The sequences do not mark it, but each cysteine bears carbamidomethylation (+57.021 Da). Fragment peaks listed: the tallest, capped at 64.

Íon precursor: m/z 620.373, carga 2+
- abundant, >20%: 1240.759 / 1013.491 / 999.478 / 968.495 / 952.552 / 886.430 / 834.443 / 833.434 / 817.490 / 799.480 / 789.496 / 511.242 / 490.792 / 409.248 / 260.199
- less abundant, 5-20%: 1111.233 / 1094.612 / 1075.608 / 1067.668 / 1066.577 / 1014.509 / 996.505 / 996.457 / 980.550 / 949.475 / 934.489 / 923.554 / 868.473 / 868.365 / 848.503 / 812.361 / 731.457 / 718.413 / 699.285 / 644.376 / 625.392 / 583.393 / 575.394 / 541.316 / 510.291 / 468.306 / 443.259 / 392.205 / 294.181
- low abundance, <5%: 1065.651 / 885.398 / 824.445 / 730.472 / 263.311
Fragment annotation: 260.20 (y2), 510.29 (y4), 583.39 (b5), 730.47 (b6), 817.49 (b7), 409.25 (b7^2), 980.55 (b8), 799.48 (b7-18), 789.50 (a7), 952.55 (a8)
Ranked matches:
1. SIRIIFSYIK | probable
Mods: none | Theoretical neutral mass: 1238.7387 Da | Explained intensity: 33% | Backbone bonds with an ion: 4 of 9 | Source protein: CUB and zona pellucida-like domain-containing protein 1 (Cuzd1, P70412) | Organism: Mus musculus | Precursor neutral mass: 1238.731 Da | Order not shown by the fragments: S1-I5, I9-K10

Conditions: Sample organism: Mus musculus. Sample conditions: material: sperm from caudal epididymis; time: 8 weeks old; multiplexed genotypes: Tmem232 knockout and wild type. For digestion, trypsin was used. The instrument in this experiment was timsTOF Pro. Fragment peaks have been charge-reduced to 1+ wherever their charge could be determined.